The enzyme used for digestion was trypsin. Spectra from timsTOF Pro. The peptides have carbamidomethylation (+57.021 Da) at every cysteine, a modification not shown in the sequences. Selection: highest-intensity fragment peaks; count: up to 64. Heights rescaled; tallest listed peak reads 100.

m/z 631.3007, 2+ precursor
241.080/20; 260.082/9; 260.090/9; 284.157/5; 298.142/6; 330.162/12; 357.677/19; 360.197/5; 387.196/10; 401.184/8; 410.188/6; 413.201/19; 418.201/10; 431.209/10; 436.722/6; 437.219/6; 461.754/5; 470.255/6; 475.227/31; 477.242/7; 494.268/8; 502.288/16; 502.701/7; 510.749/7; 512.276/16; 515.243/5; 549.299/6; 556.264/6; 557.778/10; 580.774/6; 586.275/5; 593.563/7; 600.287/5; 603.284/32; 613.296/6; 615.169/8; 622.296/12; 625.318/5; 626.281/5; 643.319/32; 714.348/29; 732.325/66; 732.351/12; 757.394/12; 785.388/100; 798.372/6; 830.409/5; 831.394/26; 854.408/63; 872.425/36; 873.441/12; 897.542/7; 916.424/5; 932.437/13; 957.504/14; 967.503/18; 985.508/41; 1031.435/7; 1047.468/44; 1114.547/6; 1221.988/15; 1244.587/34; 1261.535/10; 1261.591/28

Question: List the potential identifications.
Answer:
- TLDTVEQGQDR | very high, 99%

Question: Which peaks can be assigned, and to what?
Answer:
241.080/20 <unassigned>; 260.082/9 <unassigned>; 260.090/9 <unassigned>; 284.157/5 <unassigned>; 298.142/6 <unassigned>; 330.162/12 <b3>; 357.677/19 <unassigned>; 360.197/5 <unassigned>; 387.196/10 <unassigned>; 401.184/8 <y3-NH3>; 410.188/6 <unassigned>; 413.201/19 <b4-H2O>; 418.201/10 <y3>; 431.209/10 <b4>; 436.722/6 <unassigned>; 437.219/6 <unassigned>; 461.754/5 <unassigned>; 470.255/6 <unassigned>; 475.227/31 <y4>; 477.242/7 <unassigned>; 494.268/8 <unassigned>; 502.288/16 <unassigned>; 502.701/7 <unassigned>; 510.749/7 <unassigned>; 512.276/16 <b5-H2O>; 515.243/5 <y9-H2O 2+>; 549.299/6 <unassigned>; 556.264/6 <unassigned>; 557.778/10 <unassigned>; 580.774/6 <y10 2+>; 586.275/5 <unassigned>; 593.563/7 <unassigned>; 600.287/5 <unassigned>; 603.284/32 <y5>; 613.296/6 <unassigned>; 615.169/8 <unassigned>; 622.296/12 <prec-H2O 2+>; 625.318/5 <unassigned>; 626.281/5 <unassigned>; 643.319/32 <unassigned>; 714.348/29 <unassigned>; 732.325/66 <y6>; 732.351/12 <unassigned>; 757.394/12 <unassigned>; 785.388/100 <unassigned>; 798.372/6 <unassigned>; 830.409/5 <unassigned>; 831.394/26 <y7>; 854.408/63 <unassigned>; 872.425/36 <unassigned>; 873.441/12 <unassigned>; 897.542/7 <unassigned>; 916.424/5 <unassigned>; 932.437/13 <y8>; 957.504/14 <unassigned>; 967.503/18 <unassigned>; 985.508/41 <unassigned>; 1031.435/7 <unassigned>; 1047.468/44 <y9>; 1114.547/6 <unassigned>; 1221.988/15 <unassigned>; 1244.587/34 <unassigned>; 1261.535/10 <unassigned>; 1261.591/28 <prec>

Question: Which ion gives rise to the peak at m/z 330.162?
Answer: The signal at m/z 330.162 is annotated b3: the first 3 residues (TLD), charge 1+.

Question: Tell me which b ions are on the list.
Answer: b3 and b4.